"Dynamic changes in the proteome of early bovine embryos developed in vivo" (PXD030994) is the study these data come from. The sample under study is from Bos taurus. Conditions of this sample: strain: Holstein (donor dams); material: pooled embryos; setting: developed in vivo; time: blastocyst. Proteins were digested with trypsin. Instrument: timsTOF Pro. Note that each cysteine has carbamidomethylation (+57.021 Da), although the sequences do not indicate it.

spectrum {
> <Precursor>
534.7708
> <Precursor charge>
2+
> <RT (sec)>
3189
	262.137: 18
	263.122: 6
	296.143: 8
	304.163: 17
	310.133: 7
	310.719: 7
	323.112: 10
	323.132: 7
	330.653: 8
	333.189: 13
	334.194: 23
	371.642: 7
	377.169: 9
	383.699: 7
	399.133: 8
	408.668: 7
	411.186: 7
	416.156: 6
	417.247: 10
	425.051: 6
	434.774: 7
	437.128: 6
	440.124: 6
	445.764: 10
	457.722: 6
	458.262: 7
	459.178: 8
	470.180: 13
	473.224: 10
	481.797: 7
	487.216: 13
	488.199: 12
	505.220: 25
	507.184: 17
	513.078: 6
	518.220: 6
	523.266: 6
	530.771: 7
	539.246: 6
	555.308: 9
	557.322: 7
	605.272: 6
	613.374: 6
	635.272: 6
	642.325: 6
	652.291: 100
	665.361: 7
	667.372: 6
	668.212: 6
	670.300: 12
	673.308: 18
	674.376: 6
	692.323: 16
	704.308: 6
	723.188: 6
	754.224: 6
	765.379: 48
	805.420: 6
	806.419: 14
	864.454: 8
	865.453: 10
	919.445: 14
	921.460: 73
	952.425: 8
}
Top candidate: FGVLFQDDK [99%]
Modified residues: none | Molecular formula: C50H73N11O15 | Precursor error: -1.6 ppm | Cleavages seen: 6 of 8 | Precursor neutral mass: 1067.527 Da
Matched peaks: 262.137 y2 | 304.163 b3 | 377.169 y3 | 417.247 b4 | 487.216 y4-18 | 488.199 y4-17 | 505.220 y4 | 635.272 y5-17 | 652.291 y5 | 765.379 y6 | 921.460 y8